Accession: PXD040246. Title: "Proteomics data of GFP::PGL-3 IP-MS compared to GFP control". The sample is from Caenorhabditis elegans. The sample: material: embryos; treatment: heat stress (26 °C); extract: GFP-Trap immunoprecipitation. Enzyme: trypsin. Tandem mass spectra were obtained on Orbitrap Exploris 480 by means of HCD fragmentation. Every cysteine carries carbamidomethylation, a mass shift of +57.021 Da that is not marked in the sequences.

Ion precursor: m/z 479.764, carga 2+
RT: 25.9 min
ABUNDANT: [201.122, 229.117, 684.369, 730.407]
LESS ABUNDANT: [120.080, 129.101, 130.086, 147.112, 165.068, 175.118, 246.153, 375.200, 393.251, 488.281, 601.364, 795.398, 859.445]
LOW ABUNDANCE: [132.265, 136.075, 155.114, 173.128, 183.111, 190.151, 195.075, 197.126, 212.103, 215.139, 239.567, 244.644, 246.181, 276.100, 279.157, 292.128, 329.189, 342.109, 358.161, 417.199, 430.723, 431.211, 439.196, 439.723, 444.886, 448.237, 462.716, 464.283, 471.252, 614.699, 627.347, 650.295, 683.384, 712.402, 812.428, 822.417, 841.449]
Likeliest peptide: VEELIEAR
Posterior probability: 0.99
Mods: none | Formula: C41H71N11O15 | Calculated monoisotopic mass: 957.5131 Da | Share of listed intensity explained: 48% | Neutral mass: 957.513 Da | Order not fixed by the main ion series: none
Assignments:
mz,ion
175.118,y1
201.122,a2
229.117,b2
244.644,y4^2
246.153,y2
358.161,b3
375.200,y3
488.281,y4
601.364,y5
712.402,y6-H2O
730.407,y6
859.445,y7